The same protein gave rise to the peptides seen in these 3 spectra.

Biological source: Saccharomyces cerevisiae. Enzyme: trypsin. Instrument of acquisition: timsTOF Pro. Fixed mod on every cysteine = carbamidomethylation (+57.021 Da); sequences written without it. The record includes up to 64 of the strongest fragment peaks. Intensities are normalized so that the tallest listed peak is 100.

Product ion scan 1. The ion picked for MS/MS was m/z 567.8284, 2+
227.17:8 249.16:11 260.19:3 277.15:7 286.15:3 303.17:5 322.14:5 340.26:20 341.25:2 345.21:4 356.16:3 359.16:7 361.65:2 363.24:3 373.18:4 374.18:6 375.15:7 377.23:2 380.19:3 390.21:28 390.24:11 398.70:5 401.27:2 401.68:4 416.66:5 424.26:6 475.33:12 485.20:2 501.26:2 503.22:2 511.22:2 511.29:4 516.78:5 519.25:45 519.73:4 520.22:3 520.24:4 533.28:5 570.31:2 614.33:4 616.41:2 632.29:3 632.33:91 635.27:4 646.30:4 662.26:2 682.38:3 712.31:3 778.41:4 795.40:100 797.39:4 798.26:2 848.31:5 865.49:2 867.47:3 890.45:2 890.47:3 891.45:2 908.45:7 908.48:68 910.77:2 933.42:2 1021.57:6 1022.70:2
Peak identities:
m/z 227.17: b2
m/z 249.16: internal LY-CO
m/z 277.15: internal LY
m/z 286.15: y2-NH3
m/z 303.17: y2
m/z 340.26: b3
m/z 373.18: y3-NH3
m/z 390.21: y3
m/z 511.29: y8 2+
m/z 519.25: y4
m/z 614.33: y5-H2O
m/z 616.41: b5
m/z 632.33: y5
m/z 795.40: y6
m/z 890.47: y7-H2O
m/z 891.45: y7-NH3
m/z 908.48: y7
m/z 1021.57: y8
Candidate: LLLYLESQR [0.99]

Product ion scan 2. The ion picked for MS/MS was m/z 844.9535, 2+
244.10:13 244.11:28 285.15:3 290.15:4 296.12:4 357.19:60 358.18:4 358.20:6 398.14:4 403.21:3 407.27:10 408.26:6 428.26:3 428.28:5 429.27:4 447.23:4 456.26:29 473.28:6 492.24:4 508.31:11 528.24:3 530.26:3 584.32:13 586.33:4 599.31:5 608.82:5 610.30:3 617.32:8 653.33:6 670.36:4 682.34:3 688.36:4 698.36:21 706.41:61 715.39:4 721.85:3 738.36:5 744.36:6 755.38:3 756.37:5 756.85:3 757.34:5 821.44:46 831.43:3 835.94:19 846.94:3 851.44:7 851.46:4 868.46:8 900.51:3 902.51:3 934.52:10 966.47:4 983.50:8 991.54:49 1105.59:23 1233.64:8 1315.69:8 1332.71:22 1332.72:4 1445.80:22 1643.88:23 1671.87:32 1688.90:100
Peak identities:
m/z 244.11: b2
m/z 357.19: b3
m/z 447.23: internal PTTF
m/z 456.26: b4
m/z 508.31: y4
m/z 584.32: b5
m/z 617.32: y11 2+
m/z 670.36: a6
m/z 698.36: b6
m/z 706.41: y6
m/z 738.36: b7-NH3
m/z 755.38: b7
m/z 821.44: y7
m/z 835.94: p-H2O 2+
m/z 851.44: b8-NH3
m/z 868.46: b8
m/z 934.52: y8
m/z 966.47: b9-NH3
m/z 983.50: b9
m/z 991.54: y9
m/z 1105.59: y10
m/z 1233.64: y11
m/z 1315.69: y12-NH3
m/z 1332.71: y12
m/z 1445.80: y13
m/z 1688.90: p
Candidate: GWIVQNGLDPTTFIK [0.99]

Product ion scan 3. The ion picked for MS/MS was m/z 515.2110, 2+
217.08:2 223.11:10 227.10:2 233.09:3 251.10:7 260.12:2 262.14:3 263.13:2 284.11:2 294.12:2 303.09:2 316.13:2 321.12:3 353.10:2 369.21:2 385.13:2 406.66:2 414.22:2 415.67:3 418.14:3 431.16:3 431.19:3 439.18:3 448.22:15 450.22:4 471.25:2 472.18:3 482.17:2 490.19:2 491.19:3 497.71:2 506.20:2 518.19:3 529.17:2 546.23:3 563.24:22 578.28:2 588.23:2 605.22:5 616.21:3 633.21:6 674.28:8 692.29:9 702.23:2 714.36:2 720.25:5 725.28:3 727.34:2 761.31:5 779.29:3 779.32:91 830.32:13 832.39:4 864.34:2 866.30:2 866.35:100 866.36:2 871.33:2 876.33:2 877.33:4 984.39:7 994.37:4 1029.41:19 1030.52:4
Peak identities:
m/z 223.11: a2
m/z 233.09: b2-H2O
m/z 251.10: b2
m/z 262.14: y2
m/z 431.16: internal EDW
m/z 431.19: y3-NH3
m/z 448.22: y3
m/z 506.20: p-H2O 2+
m/z 518.19: internal SEDW
m/z 563.24: y4
m/z 674.28: y5-H2O
m/z 692.29: y5
m/z 761.31: y6-H2O
m/z 779.32: y6
m/z 866.36: y7
m/z 1029.41: p
Candidate: YSSEDWDK [0.99]

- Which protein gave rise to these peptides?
  Calcium channel YVC1 (YVC1, Q12324).

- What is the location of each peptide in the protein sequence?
  GWIVQNGLDPTTFIK (198-212), YSSEDWDK (328-335), LLLYLESQR (352-360).

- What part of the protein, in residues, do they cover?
  32 of the 675 residues, or 5%.